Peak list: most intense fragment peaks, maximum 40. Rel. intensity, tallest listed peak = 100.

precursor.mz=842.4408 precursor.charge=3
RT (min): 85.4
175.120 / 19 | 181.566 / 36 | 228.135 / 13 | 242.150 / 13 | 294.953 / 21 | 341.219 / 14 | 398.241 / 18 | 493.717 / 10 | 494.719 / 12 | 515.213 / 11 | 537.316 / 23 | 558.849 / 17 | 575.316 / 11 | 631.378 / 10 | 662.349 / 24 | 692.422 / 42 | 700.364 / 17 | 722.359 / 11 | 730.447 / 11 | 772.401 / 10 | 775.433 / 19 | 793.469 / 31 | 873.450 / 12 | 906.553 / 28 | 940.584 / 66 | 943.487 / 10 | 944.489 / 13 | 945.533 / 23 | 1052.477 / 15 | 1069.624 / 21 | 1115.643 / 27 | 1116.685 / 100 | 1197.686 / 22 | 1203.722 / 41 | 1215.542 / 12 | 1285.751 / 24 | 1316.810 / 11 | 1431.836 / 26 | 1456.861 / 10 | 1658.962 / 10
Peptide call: VH(+15.99)NANGISQDYLQEPLVELLTR (speculative, 35%)
Observed mass: 2524.301 Da
Fragment assignments:
m/z 175.120: y1
m/z 631.378: y5
m/z 730.447: y6
m/z 940.584: y8
m/z 1069.624: y9
m/z 1197.686: y10
m/z 722.359: b7
m/z 1052.477: b10
m/z 1215.542: b11

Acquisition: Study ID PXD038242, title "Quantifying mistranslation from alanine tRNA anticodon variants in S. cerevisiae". Organism: Saccharomyces cerevisiae. Experimental condition: material: cells; medium: medium lacking leucine and uracil. Cleaved with trypsin. Fragmentation was carried out by HCD, with Orbitrap Eclipse as the instrument.